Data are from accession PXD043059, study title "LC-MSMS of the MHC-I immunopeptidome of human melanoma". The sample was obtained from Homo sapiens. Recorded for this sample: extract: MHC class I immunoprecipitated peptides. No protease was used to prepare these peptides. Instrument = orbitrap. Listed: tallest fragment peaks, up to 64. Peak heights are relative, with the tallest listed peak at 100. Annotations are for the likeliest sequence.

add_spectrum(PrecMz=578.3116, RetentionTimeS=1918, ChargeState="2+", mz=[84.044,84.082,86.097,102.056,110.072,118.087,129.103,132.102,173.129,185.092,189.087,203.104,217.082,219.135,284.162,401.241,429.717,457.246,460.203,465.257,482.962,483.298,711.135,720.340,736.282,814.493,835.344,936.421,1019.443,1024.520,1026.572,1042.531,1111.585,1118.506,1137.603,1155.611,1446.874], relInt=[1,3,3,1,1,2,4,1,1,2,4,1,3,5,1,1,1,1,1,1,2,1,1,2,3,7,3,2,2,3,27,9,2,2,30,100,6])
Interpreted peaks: 84.044 [immonium E-H2O], 86.097 [immonium L/I], 102.056 [a1], 132.102 [y1], 401.241 [y4], 814.493 [y7], 1024.520 [b9], 1026.572 [y9], 1155.611 [precursor]
Peptide call: EPDRTRPTAL
Chance of being right: 99%
Lower-ranked matches: n/a
Modifications: none
Calculated mass: 1154.6044 Da
Mass error: +3.7 ppm
Explained intensity: 60%
Cleavages seen: 4 of 9
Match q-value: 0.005
Protein: CCR4-NOT transcription complex subunit 6 (CNOT6, Q9ULM6)
Residues: 179-188
Species: Homo sapiens
Precursor neutral mass: 1154.609 Da